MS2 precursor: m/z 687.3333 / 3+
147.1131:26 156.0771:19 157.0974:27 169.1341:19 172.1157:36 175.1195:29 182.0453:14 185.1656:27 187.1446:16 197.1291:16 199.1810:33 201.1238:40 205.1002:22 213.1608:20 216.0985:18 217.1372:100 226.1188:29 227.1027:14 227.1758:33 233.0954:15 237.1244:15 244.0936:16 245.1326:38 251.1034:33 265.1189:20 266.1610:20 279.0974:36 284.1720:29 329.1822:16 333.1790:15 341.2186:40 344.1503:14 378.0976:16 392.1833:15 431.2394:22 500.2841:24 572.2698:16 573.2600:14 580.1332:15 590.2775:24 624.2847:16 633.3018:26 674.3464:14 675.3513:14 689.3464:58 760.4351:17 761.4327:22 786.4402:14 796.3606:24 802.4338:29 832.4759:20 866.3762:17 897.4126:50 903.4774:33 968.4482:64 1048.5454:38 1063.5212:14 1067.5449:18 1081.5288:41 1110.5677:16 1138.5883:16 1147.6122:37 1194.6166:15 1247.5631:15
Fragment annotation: {"147.11": "y1 +K", "284.17": "y2 +H", "431.24": "y3 +F", "633.30": "y5 +SD", "796.36": "y6 +Y", "897.41": "y7 +T", "968.45": "y8 +A", "1081.53": "y9 +L", "1194.62": "y10 +L", "245.13": "b2 +ML", "866.38": "b7", "266.16": "y2-H2O", "1063.52": "y9-H2O", "217.14": "a2", "329.18": "int SQL", "392.18": "int LYD"}
Leading candidate: MLYDQSQLLATYSDFHK
Confidence in the match: very strong
Not ruled out: n/a
Formula: C93H138N22O29S; Monoisotopic mass: 2058.9721 Da; Backbone bonds with an ion: 10 of 16; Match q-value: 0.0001; Observed mass: 2058.978 Da

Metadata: Proteins were subjected to digestion with trypsin. The spectra were recorded with HCD fragmentation.